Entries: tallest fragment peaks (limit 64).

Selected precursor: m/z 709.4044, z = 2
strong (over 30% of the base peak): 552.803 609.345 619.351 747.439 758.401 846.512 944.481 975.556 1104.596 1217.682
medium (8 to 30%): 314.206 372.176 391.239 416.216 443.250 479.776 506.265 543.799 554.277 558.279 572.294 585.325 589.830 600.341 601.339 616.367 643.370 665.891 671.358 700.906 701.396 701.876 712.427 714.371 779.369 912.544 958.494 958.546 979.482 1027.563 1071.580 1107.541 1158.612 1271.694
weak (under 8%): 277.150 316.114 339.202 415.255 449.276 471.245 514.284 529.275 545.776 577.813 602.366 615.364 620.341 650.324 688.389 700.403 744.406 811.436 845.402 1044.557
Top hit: SILEEVKLDMLK
Conf.: confident
Also possible: none close
Molecular formula: C63H112N14O20S | Share of listed intensity explained: 63% | Bond coverage: 11 of 11
Peak assignments: 314.206 -> b3, 372.176 -> int LEE, 391.239 -> y3, 415.255 -> a4, 443.250 -> b4, 471.245 -> int LEEV, 506.265 -> y4, 514.284 -> b9²⁺, 543.799 -> y9-H2O²⁺, 552.803 -> y9²⁺, 554.277 -> b5-H2O, 572.294 -> b5, 600.341 -> y10-H2O²⁺, 601.339 -> y5-H2O, 609.345 -> y10²⁺, 619.351 -> y5, 643.370 -> a6, 665.891 -> y11²⁺, 671.358 -> b6, 700.403 -> precursor-H2O²⁺, 747.439 -> y6, 846.512 -> y7, 912.544 -> b8, 975.556 -> y8, 1027.563 -> b9, 1104.596 -> y9, 1158.612 -> b10, 1217.682 -> y10, 1271.694 -> b11

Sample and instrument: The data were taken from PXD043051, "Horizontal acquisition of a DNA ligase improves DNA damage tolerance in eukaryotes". Species of origin: Adineta vaga. Experimental condition: material: whole animal soluble protein extract. Protease for the digest: trypsin. Acquisition was done on timsTOF Pro.